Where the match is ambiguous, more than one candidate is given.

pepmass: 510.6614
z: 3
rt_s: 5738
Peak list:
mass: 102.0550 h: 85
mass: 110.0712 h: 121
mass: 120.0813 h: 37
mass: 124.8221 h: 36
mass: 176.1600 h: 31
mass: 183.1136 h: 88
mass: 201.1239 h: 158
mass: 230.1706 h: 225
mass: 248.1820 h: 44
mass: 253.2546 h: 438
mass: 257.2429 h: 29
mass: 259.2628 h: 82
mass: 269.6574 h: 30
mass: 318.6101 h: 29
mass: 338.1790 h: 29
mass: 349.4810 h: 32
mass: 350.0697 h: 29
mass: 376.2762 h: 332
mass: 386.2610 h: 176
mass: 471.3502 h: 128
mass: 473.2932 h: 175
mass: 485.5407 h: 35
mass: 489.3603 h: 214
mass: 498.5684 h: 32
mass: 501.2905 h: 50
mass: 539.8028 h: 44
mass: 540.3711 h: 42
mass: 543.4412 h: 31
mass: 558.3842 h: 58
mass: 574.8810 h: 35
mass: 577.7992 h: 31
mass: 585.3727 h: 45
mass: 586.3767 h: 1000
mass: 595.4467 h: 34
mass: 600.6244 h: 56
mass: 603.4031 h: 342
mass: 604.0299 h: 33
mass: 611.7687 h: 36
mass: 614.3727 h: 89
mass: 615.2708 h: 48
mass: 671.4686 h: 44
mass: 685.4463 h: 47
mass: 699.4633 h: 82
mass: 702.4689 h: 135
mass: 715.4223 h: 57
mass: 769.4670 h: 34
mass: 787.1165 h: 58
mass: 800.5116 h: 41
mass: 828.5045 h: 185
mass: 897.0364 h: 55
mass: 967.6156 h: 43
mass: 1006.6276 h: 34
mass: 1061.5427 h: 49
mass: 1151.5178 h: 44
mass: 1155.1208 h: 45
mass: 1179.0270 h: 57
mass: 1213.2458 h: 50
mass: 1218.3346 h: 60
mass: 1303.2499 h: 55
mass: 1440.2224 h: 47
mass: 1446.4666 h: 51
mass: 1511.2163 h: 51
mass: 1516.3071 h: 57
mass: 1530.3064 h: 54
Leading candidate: IK[+229.1629]DLEVNLK[+229.1629], confident
Modifications: a TMT 6/10/11-plex tag on K2 and a TMT 6/10/11-plex tag on K9; Chemical formula: C64[13C]8H126N14[15N]2O19; Theoretical neutral mass: 1528.9594 Da; Matched intensity: 52%; Organism: Mytilus galloprovincialis; Observed mass: 1528.962 Da; Stretches of unproven order: I1-K2
Interpreted peaks: 586.3767 b(3) | 603.4031 y(3) | 376.2762 y(1) | 230.1706 cleaved tag | 489.3603 y(2) | 828.5045 b(5) | 473.2932 int(K[+229.1629]D) | 702.4689 y(4) | 471.3502 b(2) | 102.0550 immonium E | 699.4633 b(4) | 558.3842 a(3) | 715.4223 int(K[+229.1629]DLE) | 685.4463 y(4)-NH3 | 671.4686 a(4) | 800.5116 a(5)

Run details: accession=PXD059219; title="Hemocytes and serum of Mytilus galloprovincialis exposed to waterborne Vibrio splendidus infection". This sample is of Mytilus galloprovincialis origin. The proteins were cleaved with trypsin. Acquired on LTQ Orbitrap Elite.